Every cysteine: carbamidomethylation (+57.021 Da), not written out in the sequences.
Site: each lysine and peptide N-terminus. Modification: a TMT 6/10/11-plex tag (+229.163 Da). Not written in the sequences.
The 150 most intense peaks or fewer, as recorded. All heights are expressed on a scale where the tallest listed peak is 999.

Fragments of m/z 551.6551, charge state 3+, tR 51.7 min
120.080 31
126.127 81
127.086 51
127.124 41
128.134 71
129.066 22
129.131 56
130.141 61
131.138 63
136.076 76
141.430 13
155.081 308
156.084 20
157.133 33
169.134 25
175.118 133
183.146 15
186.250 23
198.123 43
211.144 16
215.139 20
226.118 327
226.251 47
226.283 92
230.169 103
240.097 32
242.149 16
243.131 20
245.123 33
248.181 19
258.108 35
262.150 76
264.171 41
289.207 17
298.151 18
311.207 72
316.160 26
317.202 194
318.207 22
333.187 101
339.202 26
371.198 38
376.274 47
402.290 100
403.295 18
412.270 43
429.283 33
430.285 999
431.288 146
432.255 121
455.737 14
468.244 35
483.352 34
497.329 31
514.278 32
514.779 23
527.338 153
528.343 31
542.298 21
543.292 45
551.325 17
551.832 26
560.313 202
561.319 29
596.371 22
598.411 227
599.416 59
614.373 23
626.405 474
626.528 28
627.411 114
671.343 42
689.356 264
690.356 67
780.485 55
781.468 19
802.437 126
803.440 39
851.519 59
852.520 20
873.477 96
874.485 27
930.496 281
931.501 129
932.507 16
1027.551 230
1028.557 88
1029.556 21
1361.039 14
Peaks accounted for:
- y1 +R, 175.118
- y2 +S, 262.150
- y3 +A, 333.187
- y4 +V, 432.255
- y5 +Q, 560.313
- y6 +E, 689.356
- y7 +L, 802.437
- y8 +A, 873.477
- y9 +G, 930.496
- y10 +P, 1027.551
- y10++, 514.278
- b1 +S, 317.202
- b2 +L, 430.285
- b3 +P, 527.338
- b4 +V, 626.405
- b6 +PG, 780.485
- b7 +A, 851.519
- y2-NH3, 245.123
- y3-NH3, 316.160
- y5-H2O, 542.298
- y5-NH3, 543.292
- y6-H2O, 671.343
- b2-H2O, 412.270
- a1, 289.207
- a2, 402.290
- a4, 598.411
- int(PG-CO), 127.086
- int(GA), 129.066
- int(PG), 155.081
- int(LP), 211.144
- int(LE-CO), 215.139
- int(PGA), 226.118
- int(EQ-H2O), 240.097
- int(GAL), 242.149
- int(LE), 243.131
- int(EQ), 258.108
- int(PGAL), 339.202
- int(PGALE), 468.244
- tag ion, 230.169
- tag reporter, 126.127
- tag reporter, 127.124
- tag reporter, 128.134
- tag reporter, 129.131
- tag reporter, 130.141
- tag reporter, 131.138
- int(PG) M+1, 156.084
- b1 M+1, 318.207
- a2 M+1, 403.295
- b2 M+1, 431.288
- y10++ M+1, 514.779
- b3 M+1, 528.343
- y5 M+1, 561.319
- a4 M+1, 599.416
- b4 M+1, 627.411
- y6 M+1, 690.356
- y7 M+1, 803.440
- b7 M+1, 852.520
- y8 M+1, 874.485
- y9 M+1, 931.501
- y9 M+2, 932.507
- y10 M+1, 1028.557
- y10 M+2, 1029.556
Proposed peptide: SLPVPGALEQVASR
Match probability: 99%
Alternatives: nothing close
Modifications: only the fixed ones | Precursor error: -1.5 ppm | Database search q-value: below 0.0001

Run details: Biological source: Homo sapiens. Sample details: strain: SaOS-2; material: osteosarcoma cells; tmt mix: MST4 overexpression and empty vector control, three replicates each. Proteolysis was carried out with trypsin. Measured on Orbitrap Fusion (HCD).